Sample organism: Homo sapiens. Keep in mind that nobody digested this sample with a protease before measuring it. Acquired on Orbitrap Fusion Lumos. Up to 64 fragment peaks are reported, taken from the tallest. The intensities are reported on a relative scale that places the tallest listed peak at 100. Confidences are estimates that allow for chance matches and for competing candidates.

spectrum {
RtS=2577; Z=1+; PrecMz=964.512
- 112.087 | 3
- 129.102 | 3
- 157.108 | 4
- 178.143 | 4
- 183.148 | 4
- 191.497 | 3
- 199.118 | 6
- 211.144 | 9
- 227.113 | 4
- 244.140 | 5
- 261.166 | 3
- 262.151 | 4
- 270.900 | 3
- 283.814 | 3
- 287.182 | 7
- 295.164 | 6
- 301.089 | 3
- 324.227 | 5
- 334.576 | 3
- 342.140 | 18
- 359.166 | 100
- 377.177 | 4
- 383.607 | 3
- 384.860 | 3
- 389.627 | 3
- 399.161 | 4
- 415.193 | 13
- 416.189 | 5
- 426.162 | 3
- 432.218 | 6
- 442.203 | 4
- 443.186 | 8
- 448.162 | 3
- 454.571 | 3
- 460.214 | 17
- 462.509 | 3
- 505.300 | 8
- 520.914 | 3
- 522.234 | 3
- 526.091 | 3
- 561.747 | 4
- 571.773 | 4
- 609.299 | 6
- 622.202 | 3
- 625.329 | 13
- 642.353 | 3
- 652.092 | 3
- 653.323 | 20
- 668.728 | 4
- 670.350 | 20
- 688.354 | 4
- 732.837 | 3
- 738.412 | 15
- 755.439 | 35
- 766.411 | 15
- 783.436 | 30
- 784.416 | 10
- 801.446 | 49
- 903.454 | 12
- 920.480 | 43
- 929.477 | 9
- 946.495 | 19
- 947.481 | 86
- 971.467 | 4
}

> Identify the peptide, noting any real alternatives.
RSDTPLIY
Probability correct: 99%

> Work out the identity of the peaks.
y2: 295.16
y4: 505.30
b2: 244.14
b3: 359.17
b4: 460.21
b6: 670.35
b7: 783.44
b4-H2O: 442.20
b4-NH3: 443.19
b6-NH3: 653.32
b7-NH3: 766.41
a4: 432.22
a6: 642.35
a7: 755.44
prec-H2O: 946.50
prec-NH3: 947.48
PL-CO internal: 183.15
PL internal: 211.14
PLI internal: 324.23
imm(R-NH3): 112.09